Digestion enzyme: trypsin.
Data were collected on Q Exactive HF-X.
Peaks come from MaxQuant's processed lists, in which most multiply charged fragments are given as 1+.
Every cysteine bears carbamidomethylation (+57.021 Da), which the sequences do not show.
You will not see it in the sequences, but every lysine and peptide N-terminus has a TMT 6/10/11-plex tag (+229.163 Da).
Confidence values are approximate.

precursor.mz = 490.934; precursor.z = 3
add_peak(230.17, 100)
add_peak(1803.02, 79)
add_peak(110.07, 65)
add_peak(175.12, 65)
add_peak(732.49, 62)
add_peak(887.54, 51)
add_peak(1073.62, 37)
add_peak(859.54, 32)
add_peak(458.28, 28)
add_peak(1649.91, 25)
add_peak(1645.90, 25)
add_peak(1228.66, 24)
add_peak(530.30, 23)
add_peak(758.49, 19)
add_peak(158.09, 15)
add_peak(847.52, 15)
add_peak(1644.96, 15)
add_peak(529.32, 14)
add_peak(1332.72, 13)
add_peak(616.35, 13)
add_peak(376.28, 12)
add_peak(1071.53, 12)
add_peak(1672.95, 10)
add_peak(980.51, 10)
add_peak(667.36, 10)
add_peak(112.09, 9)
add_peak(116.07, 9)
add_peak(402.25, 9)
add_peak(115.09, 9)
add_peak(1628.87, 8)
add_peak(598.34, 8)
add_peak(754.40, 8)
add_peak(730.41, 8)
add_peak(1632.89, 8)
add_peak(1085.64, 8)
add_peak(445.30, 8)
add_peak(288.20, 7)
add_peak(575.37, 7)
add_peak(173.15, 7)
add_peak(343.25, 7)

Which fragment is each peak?
175.12 is y1 +R, 288.20 is y2 +L, 402.25 is y3 +N, 530.30 is y4 +Q, 667.36 is y5 +H, 754.40 is y6 +S, 343.25 is b1 +L, 458.28 is b2 +D, 529.32 is b3 +A, 616.35 is b4 +S, 158.09 is y1-NH3, 598.34 is b4-H2O, 110.07 is Imm-H, 112.09 is Imm-R-NH3, 230.17 is tag ion

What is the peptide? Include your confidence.
1) LDASTSHQNLR (0.99)

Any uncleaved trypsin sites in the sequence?
Zero.

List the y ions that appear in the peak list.
y1, y2, y3, y4, y5 and y6.